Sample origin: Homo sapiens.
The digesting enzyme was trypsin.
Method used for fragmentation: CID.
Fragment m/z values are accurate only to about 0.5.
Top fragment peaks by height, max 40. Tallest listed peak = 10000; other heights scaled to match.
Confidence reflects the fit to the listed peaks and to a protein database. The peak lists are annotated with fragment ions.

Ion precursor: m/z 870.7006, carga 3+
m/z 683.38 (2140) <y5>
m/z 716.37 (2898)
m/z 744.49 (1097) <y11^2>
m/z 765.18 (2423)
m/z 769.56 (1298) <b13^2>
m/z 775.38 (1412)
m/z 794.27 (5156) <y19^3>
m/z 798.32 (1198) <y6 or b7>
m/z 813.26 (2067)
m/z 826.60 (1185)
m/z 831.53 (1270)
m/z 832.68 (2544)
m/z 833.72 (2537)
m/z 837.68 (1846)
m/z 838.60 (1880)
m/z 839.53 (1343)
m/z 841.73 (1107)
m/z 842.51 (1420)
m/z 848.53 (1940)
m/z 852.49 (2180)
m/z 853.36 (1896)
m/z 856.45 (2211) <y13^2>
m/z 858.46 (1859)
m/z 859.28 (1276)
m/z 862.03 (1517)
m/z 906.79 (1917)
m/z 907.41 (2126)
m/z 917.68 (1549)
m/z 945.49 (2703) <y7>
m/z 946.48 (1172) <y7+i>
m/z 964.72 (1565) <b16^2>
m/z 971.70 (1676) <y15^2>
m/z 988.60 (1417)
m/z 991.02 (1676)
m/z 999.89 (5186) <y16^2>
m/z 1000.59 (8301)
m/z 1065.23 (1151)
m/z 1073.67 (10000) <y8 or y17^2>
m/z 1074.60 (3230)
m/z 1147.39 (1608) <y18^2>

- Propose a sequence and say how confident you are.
  DDSFFGETSHNYHKFDSEYER (firm, 99%)